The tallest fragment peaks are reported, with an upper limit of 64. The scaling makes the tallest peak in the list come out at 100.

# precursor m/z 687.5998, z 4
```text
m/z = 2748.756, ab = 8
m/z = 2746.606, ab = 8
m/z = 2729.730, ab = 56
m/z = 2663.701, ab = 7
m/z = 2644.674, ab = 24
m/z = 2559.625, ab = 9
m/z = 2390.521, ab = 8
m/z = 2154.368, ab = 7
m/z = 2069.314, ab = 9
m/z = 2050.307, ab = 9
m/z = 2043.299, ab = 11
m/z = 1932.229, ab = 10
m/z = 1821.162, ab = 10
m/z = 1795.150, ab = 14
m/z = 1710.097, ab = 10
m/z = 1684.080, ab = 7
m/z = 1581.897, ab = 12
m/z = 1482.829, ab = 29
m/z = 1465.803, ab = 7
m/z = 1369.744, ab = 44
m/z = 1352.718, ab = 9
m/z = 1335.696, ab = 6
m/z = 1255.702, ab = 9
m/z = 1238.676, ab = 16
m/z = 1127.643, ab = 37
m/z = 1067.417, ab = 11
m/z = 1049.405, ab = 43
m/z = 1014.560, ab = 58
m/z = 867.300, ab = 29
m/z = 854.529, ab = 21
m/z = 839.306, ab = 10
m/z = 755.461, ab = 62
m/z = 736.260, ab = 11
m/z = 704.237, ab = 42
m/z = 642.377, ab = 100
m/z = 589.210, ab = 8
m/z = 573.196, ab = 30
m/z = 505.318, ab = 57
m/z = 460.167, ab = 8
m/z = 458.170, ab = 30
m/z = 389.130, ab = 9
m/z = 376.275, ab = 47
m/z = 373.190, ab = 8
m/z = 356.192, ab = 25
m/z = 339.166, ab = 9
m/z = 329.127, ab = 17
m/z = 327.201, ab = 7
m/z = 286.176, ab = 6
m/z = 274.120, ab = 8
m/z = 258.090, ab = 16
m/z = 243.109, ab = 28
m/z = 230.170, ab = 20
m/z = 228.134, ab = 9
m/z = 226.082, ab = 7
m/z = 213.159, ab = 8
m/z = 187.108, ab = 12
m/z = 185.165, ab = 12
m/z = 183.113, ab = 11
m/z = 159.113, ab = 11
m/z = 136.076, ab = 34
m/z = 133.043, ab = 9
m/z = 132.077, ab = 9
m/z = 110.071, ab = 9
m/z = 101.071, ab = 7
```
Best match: MPC(cam)AEDYLSVVLNQLC(cam)VLHEK(tmt), confident
Modified residues: carbamidomethylation on C3, carbamidomethylation on C16 and a TMT 6/10/11-plex tag on K21
Chemical formula: C117[13C]4H196N29[15N]O36S3
Precursor error: +0.2 ppm
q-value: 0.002
Stretches of unproven order: M1-C3, L8-S9
Fragment annotation:
```text
m/z = 2748.756, ab = 8, label = none
m/z = 2746.606, ab = 8, label = none
m/z = 2729.730, ab = 56, label = none
m/z = 2663.701, ab = 7, label = none
m/z = 2644.674, ab = 24, label = none
m/z = 2559.625, ab = 9, label = none
m/z = 2390.521, ab = 8, label = none
m/z = 2154.368, ab = 7, label = none
m/z = 2069.314, ab = 9, label = none
m/z = 2050.307, ab = 9, label = none
m/z = 2043.299, ab = 11, label = none
m/z = 1932.229, ab = 10, label = none
m/z = 1821.162, ab = 10, label = none
m/z = 1795.150, ab = 14, label = none
m/z = 1710.097, ab = 10, label = none
m/z = 1684.080, ab = 7, label = none
m/z = 1581.897, ab = 12, label = y11
m/z = 1482.829, ab = 29, label = y10
m/z = 1465.803, ab = 7, label = y10-NH3
m/z = 1369.744, ab = 44, label = y9
m/z = 1352.718, ab = 9, label = y9-NH3
m/z = 1335.696, ab = 6, label = none
m/z = 1255.702, ab = 9, label = y8
m/z = 1238.676, ab = 16, label = y8-NH3
m/z = 1127.643, ab = 37, label = y7
m/z = 1067.417, ab = 11, label = b9
m/z = 1049.405, ab = 43, label = b9-H2O
m/z = 1014.560, ab = 58, label = y6
m/z = 867.300, ab = 29, label = b7
m/z = 854.529, ab = 21, label = y5
m/z = 839.306, ab = 10, label = a7
m/z = 755.461, ab = 62, label = y4
m/z = 736.260, ab = 11, label = internal PC(cam)AEDY
m/z = 704.237, ab = 42, label = b6
m/z = 642.377, ab = 100, label = y3
m/z = 589.210, ab = 8, label = b5
m/z = 573.196, ab = 30, label = internal PC(cam)AED
m/z = 505.318, ab = 57, label = y2
m/z = 460.167, ab = 8, label = b4
m/z = 458.170, ab = 30, label = internal PC(cam)AE
m/z = 389.130, ab = 9, label = b3
m/z = 376.275, ab = 47, label = y1
m/z = 373.190, ab = 8, label = internal LC(cam)V
m/z = 356.192, ab = 25, label = internal LNQ
m/z = 339.166, ab = 9, label = none
m/z = 329.127, ab = 17, label = internal PC(cam)A
m/z = 327.201, ab = 7, label = internal VLN
m/z = 286.176, ab = 6, label = internal SVV
m/z = 274.120, ab = 8, label = internal LC(cam)
m/z = 258.090, ab = 16, label = internal PC(cam)
m/z = 243.109, ab = 28, label = internal NQ
m/z = 230.170, ab = 20, label = tag ion
m/z = 228.134, ab = 9, label = internal LN
m/z = 226.082, ab = 7, label = none
m/z = 213.159, ab = 8, label = internal VL
m/z = 187.108, ab = 12, label = internal SV
m/z = 185.165, ab = 12, label = internal VL-CO
m/z = 183.113, ab = 11, label = none
m/z = 159.113, ab = 11, label = internal SV-CO
m/z = 136.076, ab = 34, label = immonium Y
m/z = 133.043, ab = 9, label = immonium C(cam)
m/z = 132.077, ab = 9, label = none
m/z = 110.071, ab = 9, label = immonium H
m/z = 101.071, ab = 7, label = immonium Q
```

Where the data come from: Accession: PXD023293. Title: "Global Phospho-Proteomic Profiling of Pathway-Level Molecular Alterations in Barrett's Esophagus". Sample origin: Homo sapiens. Enzyme used for proteolysis: trypsin. The instrument was Q Exactive HF-X. Fragment peaks have been charge-reduced to 1+ wherever their charge could be determined.